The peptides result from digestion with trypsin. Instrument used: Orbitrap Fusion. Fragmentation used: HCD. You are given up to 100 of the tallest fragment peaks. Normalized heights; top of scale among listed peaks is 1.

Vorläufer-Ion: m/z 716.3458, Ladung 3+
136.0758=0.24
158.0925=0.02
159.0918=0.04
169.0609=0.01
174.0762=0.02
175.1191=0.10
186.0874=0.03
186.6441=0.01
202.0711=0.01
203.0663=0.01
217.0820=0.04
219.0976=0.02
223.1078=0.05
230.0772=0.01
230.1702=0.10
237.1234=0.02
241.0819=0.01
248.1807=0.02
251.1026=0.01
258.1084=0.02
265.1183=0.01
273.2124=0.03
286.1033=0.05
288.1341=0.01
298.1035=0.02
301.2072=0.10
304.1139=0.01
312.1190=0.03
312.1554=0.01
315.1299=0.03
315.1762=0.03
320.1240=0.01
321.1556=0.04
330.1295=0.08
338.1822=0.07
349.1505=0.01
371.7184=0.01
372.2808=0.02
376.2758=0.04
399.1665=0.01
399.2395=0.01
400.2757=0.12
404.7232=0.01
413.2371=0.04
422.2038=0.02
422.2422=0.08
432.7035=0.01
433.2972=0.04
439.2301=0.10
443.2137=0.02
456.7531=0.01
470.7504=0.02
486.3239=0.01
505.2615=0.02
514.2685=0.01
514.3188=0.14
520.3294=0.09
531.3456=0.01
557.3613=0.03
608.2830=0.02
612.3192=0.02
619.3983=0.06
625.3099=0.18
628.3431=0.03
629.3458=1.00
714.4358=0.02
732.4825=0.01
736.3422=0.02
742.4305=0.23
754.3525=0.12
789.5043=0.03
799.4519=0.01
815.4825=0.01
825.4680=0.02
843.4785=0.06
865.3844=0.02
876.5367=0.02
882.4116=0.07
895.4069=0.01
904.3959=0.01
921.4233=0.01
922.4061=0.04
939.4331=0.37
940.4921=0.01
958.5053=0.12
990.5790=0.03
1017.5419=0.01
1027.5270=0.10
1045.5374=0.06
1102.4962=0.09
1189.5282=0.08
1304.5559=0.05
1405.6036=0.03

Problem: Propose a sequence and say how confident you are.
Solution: (tmt)-AVNDLTDSYGQEWTYR
Reliability: very strong

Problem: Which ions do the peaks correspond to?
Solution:
175.1191 y1
338.1822 y2
439.2301 y3
625.3099 y4
754.3525 y5
882.4116 y6
939.4331 y7
1102.4962 y8
1189.5282 y9
1304.5559 y10
1405.6036 y11
301.2072 b1
400.2757 b2
514.3188 b3
629.3458 b4
742.4305 b5
843.4785 b6
958.5053 b7
1045.5374 b8
158.0925 y1-NH3
321.1556 y2-NH3
422.2038 y3-NH3
608.2830 y4-NH3
736.3422 y5-H2O
865.3844 y6-NH3
432.7035 y6-H2O++
921.4233 y7-H2O
922.4061 y7-NH3
612.3192 b4-NH3
825.4680 b6-H2O
940.4921 b7-H2O
1027.5270 b8-H2O
273.2124 a1
372.2808 a2
486.3239 a3
714.4358 a5
815.4825 a6
1017.5419 a8
186.0874 GQ internal
203.0663 DS internal
217.0820 TD internal
223.1078 SY-CO internal
230.0772 ND internal
237.1234 TY-CO internal
251.1026 SY internal
258.1084 QE internal
265.1183 TY internal
286.1033 TDS-H2O internal
288.1341 WT internal
304.1139 TDS internal
315.1299 GQE internal
349.1505 YGQ internal
136.0758 imm. Y
159.0918 imm. W
230.1702 whole tag

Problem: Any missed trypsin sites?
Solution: Zero missed sites.

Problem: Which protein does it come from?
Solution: Sodium/potassium-transporting ATPase subunit alpha (Atpalpha, P13607), residues 912 to 927 (shared; other genes: 3).